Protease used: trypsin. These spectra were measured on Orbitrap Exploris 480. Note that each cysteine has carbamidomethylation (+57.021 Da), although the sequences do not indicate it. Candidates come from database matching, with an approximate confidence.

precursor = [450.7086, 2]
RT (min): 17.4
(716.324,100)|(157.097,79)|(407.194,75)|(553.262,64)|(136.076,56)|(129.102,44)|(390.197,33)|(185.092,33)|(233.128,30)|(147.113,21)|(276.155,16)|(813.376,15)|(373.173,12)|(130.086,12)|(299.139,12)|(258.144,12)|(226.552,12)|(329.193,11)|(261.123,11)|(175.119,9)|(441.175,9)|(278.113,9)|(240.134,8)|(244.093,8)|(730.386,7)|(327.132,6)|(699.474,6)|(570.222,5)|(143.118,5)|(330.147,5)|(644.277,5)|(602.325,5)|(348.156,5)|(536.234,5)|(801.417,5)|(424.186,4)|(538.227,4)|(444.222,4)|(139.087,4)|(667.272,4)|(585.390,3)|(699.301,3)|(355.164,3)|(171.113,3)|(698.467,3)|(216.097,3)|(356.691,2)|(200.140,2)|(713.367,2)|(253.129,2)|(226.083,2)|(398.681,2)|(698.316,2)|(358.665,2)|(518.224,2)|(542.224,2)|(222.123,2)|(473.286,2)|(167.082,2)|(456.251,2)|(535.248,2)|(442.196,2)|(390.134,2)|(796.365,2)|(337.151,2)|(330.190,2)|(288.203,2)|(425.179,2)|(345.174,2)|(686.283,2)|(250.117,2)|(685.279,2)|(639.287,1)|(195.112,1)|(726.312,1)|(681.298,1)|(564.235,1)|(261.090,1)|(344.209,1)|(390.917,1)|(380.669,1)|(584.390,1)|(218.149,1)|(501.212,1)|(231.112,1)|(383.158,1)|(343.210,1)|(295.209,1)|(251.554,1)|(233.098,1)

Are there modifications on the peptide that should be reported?
No, nothing to report.

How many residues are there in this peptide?
Its length is 7 residues.

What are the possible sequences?
SPYYNEK
Posterior probability: 99%

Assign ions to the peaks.
147.113  y1
276.155  y2
390.197  y3
553.262  y4
716.324  y5
358.665  y5^2
813.376  y6
407.194  y6^2
185.092  b2
348.156  b3
129.102  y1-H2O
130.086  y1-NH3
258.144  y2-H2O
373.173  y3-NH3
535.248  y4-H2O
536.234  y4-NH3
698.316  y5-H2O
699.301  y5-NH3
398.681  y6-NH3^2
167.082  b2-H2O
330.147  b3-H2O
157.097  a2
442.196  parent-NH3^2
216.097  internal-NE-CO
226.083  internal-NE-H2O
233.128  internal-PY-CO
244.093  internal-NE
250.117  internal-YN-CO
261.123  internal-PY
278.113  internal-YN
299.139  internal-YY-CO
327.132  internal-YY
424.186  internal-PYY
441.175  internal-YYN
538.227  internal-PYYN
570.222  internal-YYNE
667.272  internal-PYYNE
136.076  imm Y

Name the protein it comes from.
ABC-type dipeptide transport system, periplasmic component (Ferpe_1837, H9UEE5), residues 359 to 365.

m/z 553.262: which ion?
The ion y4 accounts for m/z 553.262: the last 4 residues (YNEK), charge 1+.

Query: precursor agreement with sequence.
Computed m/z 450.7085, giving +0.2 ppm error.